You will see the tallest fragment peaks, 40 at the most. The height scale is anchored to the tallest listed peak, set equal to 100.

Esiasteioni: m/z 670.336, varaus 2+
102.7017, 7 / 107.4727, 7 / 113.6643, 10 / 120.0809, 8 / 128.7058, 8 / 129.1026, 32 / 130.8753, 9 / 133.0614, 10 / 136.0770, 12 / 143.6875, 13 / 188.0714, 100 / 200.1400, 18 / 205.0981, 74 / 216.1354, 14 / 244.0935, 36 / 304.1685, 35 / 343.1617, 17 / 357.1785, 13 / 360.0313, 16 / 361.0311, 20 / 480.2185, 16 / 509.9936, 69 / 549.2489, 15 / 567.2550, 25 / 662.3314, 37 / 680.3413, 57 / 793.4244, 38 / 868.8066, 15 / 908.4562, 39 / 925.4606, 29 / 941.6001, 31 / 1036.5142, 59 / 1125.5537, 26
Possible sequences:
1. VHNESILDQVW, high
PTMs: none
Formula: C60H90N16O19
Calculated monoisotopic mass: 1338.6568 Da
Backbone bonds with an ion: 7 of 10
Protein match: Cell growth-regulating nucleolar protein (LYAR, Q9NX58)
Order not fixed by the main ion series: V1-E4
Fragment annotation: y1 (205.0981); b9 (1036.5142); b6 (680.3413); b8 (908.4562); b7 (793.4244); b6-H2O (662.3314); int. NE (244.0935); y2 (304.1685); b5 (567.2550); int. DQV (343.1617); b4 (480.2185); b5-H2O (549.2489); int. LDQ (357.1785)

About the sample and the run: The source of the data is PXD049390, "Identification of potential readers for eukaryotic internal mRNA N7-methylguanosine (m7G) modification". Source species: Homo sapiens. Conditions of this sample: strain: HepG2; material: cell lysate; extract: biotinylated RNA probe streptavidin pull-down; fraction: gel band 05. Proteolysis: trypsin. Acquisition was done on Orbitrap Fusion Lumos.